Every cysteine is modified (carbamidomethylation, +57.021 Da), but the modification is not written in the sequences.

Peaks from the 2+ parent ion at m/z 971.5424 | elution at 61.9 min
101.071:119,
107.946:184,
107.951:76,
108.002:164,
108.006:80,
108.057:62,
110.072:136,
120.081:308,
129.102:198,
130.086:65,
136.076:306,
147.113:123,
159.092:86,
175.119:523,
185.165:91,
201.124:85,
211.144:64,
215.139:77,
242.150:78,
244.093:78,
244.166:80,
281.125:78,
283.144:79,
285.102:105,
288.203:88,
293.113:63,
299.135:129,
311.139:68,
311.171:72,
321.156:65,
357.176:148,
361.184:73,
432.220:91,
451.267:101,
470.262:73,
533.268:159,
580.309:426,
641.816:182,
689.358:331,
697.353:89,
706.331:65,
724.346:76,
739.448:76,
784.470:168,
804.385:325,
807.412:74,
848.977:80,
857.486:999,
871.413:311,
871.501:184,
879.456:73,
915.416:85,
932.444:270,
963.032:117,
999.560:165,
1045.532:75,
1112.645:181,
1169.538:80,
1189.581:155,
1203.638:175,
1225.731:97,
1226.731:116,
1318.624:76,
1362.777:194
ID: IDQLIRPINALDELYR
Estimated confidence: confident
Alternative assignments: none
Modified residues: none | Molecular formula: C87H144N24O26 | Share of listed intensity explained: 37% | Bonds covered: 8 of 15 | Taxon: Mus musculus
Annotation:
y(1)	175.119
y(3)	451.267
y(4)	580.309
y(7)	879.456
y(10)	1203.638
y(14)²⁺	857.486
b(3)	357.176
b(4)	470.262
b(6)	739.448
b(12)	1362.777
y(2)-NH3	321.156
y(14)-NH3²⁺	848.977
a(2)	201.124
parent-NH3²⁺	963.032
Q immonium	101.071
Y immonium	136.076

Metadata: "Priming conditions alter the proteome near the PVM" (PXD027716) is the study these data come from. The sample originates from Mus musculus. Sample details: strain: T. gondii ME49 expressing GFP and luciferase; material: bone marrow-derived dendritic cells; treatment: Toxoplasma gondii infection; time: 2 h post-infection. The proteins underwent trypsin digestion. Measured on Q Exactive HF (HCD).